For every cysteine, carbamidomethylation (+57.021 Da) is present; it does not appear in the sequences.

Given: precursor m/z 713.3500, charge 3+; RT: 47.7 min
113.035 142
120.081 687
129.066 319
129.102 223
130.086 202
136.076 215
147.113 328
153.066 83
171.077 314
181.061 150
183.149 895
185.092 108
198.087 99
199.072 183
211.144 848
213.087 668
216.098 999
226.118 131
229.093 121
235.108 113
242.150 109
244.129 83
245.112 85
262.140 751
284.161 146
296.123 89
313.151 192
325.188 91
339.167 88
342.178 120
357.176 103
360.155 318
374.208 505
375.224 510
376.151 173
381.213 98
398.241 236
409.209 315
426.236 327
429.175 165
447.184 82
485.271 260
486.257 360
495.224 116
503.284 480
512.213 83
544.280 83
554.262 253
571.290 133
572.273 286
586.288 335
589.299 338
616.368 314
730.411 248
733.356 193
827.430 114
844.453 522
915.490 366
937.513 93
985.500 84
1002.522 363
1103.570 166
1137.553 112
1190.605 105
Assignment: TNPLYPDFSTSANNIQIDK (confident, 99%)
PTMs: none | Share of listed intensity explained: 86% | Bonds covered: 15 of 18 | Species: Homo sapiens | Observed mass: 2137.028 Da | Order not shown by the fragments: T1-N2, P6-F8
Interpreted peaks: 216.098 b(2), 183.149 internal PL-CO, 211.144 internal PL, 262.140 y(2), 120.081 imm. F, 213.087 internal PD, 844.453 y(7), 375.224 y(3), 374.208 internal PLY, 503.284 y(4), 915.490 y(8), 1002.522 y(9), 486.257 y(4)-NH3, 589.299 b(5), 586.288 internal PLYPD, 147.113 y(1), 426.236 b(4), 360.155 internal PDF, 409.209 b(4)-NH3, 616.368 y(5), 572.273 b(5)-NH3, 485.271 y(4)-H2O, 730.411 y(6), 398.241 a(4), 129.102 y(1)-H2O, 136.076 imm. Y, 130.086 y(1)-NH3, 733.356 internal PLYPDF, 313.151 b(3), 199.072 b(2)-NH3, 376.151 internal YPD, 1103.570 y(10), 571.290 b(5)-H2O, 229.093 internal NN, 342.178 internal NNI, 827.430 y(7)-NH3, 235.108 internal FS, 242.150 internal IQ, 185.092 internal PD-CO, 1190.605 y(11), 357.176 internal QID, 198.087 b(2)-H2O, 325.188 internal NPL, 296.123 b(3)-NH3, 245.112 y(2)-NH3, 985.500 y(9)-NH3, 244.129 y(2)-H2O, 447.184 internal PDFS

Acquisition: Source organism: Homo sapiens. The spectra were recorded with HCD fragmentation.